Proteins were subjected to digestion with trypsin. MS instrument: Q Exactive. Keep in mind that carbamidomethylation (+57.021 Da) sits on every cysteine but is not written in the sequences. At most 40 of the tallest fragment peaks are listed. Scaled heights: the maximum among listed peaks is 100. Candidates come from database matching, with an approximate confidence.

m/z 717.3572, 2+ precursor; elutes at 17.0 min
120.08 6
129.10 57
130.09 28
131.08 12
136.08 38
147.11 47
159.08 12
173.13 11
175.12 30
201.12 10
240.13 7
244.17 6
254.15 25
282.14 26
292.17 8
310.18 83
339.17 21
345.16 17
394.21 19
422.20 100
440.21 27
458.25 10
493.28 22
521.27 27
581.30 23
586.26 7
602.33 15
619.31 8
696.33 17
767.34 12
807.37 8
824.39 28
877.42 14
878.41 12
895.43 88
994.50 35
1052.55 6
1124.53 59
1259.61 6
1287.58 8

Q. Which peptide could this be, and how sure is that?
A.
#1 [Gln->pyro-Glu]-QGLGTVAQDRDYK - 0.99

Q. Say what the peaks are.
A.
m/z 147.11: y1
m/z 310.18: y2
m/z 581.30: y4
m/z 696.33: y5
m/z 824.39: y6
m/z 895.43: y7
m/z 994.50: y8
m/z 282.14: b3
m/z 339.17: b4
m/z 440.21: b5
m/z 1124.53: b11
m/z 129.10: y1-H2O
m/z 130.09: y1-NH3
m/z 292.17: y2-H2O
m/z 807.37: y6-NH3
m/z 877.42: y7-H2O
m/z 878.41: y7-NH3
m/z 422.20: b5-H2O
m/z 521.27: b6-H2O
m/z 254.15: a3
m/z 131.08: internal-GT-CO
m/z 159.08: internal-GT
m/z 173.13: internal-TV-CO
m/z 201.12: internal-TV
m/z 136.08: Imm-Y

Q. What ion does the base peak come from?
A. m/z: 422.20 | Ion: b5-H2O | Description: the first 5 residues (QGLGT), charge 1+ after loss of water

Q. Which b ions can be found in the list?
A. b3, b4, b5 and b11.